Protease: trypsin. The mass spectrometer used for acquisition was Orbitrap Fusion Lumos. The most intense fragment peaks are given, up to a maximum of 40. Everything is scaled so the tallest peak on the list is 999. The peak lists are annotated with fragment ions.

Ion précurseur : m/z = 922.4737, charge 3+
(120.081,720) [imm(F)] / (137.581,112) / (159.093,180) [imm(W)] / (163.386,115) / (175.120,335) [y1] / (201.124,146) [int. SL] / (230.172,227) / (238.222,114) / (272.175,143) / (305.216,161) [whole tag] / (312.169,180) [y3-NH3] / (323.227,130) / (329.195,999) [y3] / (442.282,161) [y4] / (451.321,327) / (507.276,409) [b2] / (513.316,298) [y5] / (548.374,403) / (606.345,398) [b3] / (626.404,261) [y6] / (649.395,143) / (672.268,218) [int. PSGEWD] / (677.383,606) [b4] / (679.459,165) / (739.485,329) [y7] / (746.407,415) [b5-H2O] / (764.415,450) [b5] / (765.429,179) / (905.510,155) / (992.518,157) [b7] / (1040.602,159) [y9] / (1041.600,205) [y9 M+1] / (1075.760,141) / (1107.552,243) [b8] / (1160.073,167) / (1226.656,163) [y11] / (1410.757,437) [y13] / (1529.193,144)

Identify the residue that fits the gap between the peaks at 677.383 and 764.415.
The separation is 87.032, consistent with serine (S) at residue mass 87.032.

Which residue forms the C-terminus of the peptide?
R, arginine.

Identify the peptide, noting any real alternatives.
[TMTpro]-SDVASLDDFTPSGEWDIIALPGR
Confidence: 99%